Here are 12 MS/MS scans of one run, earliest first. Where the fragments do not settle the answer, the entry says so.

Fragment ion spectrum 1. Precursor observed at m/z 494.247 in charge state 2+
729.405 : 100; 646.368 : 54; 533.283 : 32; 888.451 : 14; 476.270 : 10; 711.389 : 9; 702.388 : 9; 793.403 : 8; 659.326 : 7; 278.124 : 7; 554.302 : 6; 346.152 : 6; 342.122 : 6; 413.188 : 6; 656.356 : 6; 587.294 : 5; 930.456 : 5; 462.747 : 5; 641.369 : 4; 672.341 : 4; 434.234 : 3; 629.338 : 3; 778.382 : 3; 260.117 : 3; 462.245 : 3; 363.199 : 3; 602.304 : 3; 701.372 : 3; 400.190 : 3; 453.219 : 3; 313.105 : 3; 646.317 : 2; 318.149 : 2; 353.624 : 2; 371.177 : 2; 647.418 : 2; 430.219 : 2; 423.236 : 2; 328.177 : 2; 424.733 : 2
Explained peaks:
y7-CH4SO: 729.405
y6: 646.368
y5: 533.283
y7: 793.403
b3-CH4SO: 278.124
y3-NH3: 346.152
b3: 342.122
y8: 930.456
y6-NH3: 629.338
precursor-CH4SO^2: 462.245
internal M[Oxidation]LG: 318.149
Peptide: GHM[Oxidation]LGIMGR, 99%

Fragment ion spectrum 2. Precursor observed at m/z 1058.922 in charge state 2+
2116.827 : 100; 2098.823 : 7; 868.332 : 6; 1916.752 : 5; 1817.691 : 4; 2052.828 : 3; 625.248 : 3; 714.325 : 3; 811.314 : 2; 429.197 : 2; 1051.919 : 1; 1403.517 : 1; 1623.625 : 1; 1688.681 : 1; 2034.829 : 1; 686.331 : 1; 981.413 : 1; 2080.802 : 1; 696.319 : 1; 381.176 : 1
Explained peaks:
precursor: 2116.827
y8: 868.332
y17: 1916.752
y16: 1817.691
y5: 625.248
b7: 714.325
y7: 811.314
b4: 429.197
y12: 1403.517
a7: 686.331
y9: 981.413
b7-H2O: 696.319
y3: 381.176
Peptide: EAVEDGIM[Oxidation]DC[Carbamidomethyl]LGGEDEM[Oxidation]SK, 99%

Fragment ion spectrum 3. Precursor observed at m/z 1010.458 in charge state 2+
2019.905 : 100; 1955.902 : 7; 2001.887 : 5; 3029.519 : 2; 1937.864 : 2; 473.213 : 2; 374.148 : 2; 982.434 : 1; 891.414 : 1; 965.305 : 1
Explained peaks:
precursor: 2019.905
b4: 473.213
b3: 374.148
y7: 891.414
Peptide: NMQVASFTYSHMM[Oxidation]SLTR, 30% or NMQVASFTYSHM[Oxidation]MSLTR, 30%

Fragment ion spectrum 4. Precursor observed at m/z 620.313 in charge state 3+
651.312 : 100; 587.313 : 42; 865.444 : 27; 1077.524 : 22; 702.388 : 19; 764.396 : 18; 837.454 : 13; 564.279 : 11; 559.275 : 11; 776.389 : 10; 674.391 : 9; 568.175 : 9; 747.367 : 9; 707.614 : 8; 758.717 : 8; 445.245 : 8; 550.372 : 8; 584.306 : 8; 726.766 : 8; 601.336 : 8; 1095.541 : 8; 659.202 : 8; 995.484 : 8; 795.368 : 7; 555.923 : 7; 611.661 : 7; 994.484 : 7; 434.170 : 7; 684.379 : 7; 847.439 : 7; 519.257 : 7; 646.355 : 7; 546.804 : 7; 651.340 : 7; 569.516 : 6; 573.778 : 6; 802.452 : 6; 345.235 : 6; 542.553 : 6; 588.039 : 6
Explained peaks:
y6: 651.312
y6-CH4SO: 587.313
b7: 865.444
b9-H2O: 1077.524
b6: 702.388
y7: 764.396
a7: 837.454
y5: 564.279
a6: 674.391
y7-NH3: 747.367
internal LM[Oxidation]AL: 445.245
b9: 1095.541
b8 M+1: 995.484
b8: 994.484
internal SQAM[Oxidation]: 434.170
b6-H2O: 684.379
b7-H2O: 847.439
Peptide: EKLM[Oxidation]ALYETISQAM[Oxidation]KA, 90%

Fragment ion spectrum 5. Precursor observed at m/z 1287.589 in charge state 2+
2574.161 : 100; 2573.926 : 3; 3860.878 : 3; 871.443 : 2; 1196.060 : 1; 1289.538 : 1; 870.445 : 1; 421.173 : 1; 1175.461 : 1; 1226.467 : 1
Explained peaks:
precursor: 2574.161
y8: 870.445
Peptide: GEGPPSETLSFETDEGAPGPPM[Oxidation]SLR, 60%

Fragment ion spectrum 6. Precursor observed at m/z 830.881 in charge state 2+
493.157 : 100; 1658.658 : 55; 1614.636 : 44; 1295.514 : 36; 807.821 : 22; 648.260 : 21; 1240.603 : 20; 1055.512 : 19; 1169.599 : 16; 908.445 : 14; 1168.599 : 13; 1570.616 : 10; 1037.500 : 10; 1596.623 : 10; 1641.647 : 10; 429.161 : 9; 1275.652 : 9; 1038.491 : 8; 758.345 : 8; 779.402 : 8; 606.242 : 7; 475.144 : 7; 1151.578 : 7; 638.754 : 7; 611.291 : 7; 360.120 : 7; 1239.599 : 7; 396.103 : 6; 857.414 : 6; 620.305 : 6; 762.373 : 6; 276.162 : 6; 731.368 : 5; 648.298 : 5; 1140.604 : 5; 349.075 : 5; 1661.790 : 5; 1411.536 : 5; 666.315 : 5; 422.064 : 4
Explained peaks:
y4: 493.157
b9: 1055.512
b10 M+1: 1169.599
b8: 908.445
b10: 1168.599
b9-H2O: 1037.500
y4-CH4SO: 429.161
b9-NH3: 1038.491
b7: 779.402
y5: 606.242
y4-H2O: 475.144
b10-NH3: 1151.578
internal PM[Oxidation]D: 360.120
y3: 396.103
b7-NH3: 762.373
a10: 1140.604
b6: 666.315
Peptide: QHLGTELEFLPM[Oxidation]DD, 90%

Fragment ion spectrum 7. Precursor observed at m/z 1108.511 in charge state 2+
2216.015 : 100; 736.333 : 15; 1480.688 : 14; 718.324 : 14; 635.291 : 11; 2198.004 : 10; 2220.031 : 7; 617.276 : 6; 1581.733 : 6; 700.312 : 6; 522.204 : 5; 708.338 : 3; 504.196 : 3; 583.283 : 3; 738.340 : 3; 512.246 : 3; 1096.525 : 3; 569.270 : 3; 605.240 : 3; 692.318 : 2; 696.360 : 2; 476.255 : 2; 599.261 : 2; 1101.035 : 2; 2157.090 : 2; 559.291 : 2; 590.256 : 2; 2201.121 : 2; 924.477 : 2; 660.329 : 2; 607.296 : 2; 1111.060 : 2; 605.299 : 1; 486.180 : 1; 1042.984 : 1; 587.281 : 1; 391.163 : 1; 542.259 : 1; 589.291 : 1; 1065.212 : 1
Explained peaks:
precursor: 2216.015
b7: 736.333
y14: 1480.688
b7-H2O: 718.324
b6: 635.291
b6-H2O: 617.276
y15: 1581.733
b5: 522.204
a7: 708.338
b5-H2O: 504.196
y5: 583.283
y4: 512.246
y10: 1096.525
y13^2: 692.318
y6: 696.360
y8: 924.477
a6: 607.296
y20^2: 1042.984
b4: 391.163
Peptide: MGTTMLTPTADGDLDIAYSSR, 99%

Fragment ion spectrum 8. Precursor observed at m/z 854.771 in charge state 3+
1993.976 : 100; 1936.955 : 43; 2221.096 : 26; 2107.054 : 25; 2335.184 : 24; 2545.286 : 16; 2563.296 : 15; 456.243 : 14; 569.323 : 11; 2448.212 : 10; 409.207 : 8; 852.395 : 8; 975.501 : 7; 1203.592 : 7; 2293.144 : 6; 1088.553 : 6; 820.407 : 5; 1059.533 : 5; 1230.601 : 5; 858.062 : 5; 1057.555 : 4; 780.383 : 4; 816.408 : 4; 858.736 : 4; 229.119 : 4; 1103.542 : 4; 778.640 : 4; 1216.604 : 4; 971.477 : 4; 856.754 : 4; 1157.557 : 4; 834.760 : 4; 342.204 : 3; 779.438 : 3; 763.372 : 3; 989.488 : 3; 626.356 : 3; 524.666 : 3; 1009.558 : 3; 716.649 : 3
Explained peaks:
y17: 1993.976
y16: 1936.955
y19: 2221.096
y18: 2107.054
b4: 456.243
b5: 569.323
y6: 816.408
b2: 229.119
y21-NH3^2: 1216.604
b3: 342.204
b6: 626.356
Peptide: IDLNLGPTTIQNHDLTYMFLSR, 90%

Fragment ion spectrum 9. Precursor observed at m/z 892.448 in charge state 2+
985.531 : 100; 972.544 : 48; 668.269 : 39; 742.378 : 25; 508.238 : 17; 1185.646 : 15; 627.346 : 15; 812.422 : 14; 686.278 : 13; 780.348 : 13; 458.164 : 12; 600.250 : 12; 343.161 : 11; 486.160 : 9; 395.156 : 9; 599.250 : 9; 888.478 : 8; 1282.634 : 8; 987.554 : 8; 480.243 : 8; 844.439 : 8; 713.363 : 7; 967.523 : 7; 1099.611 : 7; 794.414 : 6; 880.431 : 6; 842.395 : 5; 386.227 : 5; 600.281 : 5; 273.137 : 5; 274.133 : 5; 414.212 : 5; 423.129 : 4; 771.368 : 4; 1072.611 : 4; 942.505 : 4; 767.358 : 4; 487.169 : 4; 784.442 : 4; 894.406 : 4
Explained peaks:
y9: 985.531
b6-H2O: 668.269
y11: 1185.646
internal PPATFI: 627.346
b6: 686.278
b4: 486.160
b5: 599.250
y8: 888.478
y9-H2O: 967.523
Peptide: [Gln->pyro-Glu]-QVDC[Carbamidomethyl]LSLPPATFIDPK, 90%
Further peaks fit a co-eluting peptide: NWILDAVPSIGSSVAVR [z=2] - b3 414.212, b6 713.363, b7 812.422, y10 972.544

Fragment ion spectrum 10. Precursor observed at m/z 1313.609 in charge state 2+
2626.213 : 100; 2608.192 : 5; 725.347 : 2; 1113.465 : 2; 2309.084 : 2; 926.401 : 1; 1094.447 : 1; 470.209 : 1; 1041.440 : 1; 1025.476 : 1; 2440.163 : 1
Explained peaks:
precursor: 2626.213
y6: 725.347
y20: 2309.084
b8: 926.401
b10-H2O: 1094.447
b5-H2O: 470.209
b9: 1041.440
y21: 2440.163
Peptide: EGMLGYQFDAPFVFAEVNSDVYK, 60%

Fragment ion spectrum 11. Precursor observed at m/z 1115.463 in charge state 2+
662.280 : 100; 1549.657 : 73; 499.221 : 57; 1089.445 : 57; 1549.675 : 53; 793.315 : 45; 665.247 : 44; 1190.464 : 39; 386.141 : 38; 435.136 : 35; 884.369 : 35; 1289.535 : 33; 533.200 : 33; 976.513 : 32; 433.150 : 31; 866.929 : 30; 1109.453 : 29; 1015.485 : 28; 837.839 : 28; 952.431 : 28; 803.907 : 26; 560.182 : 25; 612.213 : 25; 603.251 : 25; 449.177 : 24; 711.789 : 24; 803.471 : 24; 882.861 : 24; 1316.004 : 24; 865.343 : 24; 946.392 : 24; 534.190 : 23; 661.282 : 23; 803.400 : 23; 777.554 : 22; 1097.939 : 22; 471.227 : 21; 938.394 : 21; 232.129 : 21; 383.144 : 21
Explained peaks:
y7: 793.315
y6: 665.247
y10: 1190.464
y11: 1289.535
y4: 449.177
b14-NH3^2: 882.861
y2: 232.129
Peptide: C[Carbamidomethyl]LEIYDFVHEMQSEGC[Carbamidomethyl]VN, 90%

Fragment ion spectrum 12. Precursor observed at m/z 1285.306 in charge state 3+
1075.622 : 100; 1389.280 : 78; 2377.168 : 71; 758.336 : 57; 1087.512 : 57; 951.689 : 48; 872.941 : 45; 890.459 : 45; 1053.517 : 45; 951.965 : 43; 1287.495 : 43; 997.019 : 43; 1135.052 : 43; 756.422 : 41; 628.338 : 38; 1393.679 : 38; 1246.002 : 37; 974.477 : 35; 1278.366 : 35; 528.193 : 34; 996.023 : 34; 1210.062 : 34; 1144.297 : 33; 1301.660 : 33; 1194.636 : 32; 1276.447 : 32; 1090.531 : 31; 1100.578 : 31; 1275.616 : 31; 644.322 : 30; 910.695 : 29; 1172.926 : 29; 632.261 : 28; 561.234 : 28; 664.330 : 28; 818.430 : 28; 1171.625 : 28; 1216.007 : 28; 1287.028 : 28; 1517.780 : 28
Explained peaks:
y10: 1075.622
b7: 758.336
y21^2: 996.023
y25^2: 1194.636
Peptide: [Gln->pyro-Glu]-QYSDPIAMYSLVDQVGLGGVPGDGFSAAPAPPPIQTVR, 60%

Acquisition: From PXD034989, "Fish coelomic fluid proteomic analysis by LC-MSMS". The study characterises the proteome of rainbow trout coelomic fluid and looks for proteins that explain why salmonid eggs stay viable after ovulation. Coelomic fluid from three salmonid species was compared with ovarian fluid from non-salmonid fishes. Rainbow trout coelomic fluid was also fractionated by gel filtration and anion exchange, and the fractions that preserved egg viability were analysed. Digestion was done with trypsin. Instrument for these spectra: timsTOF Pro.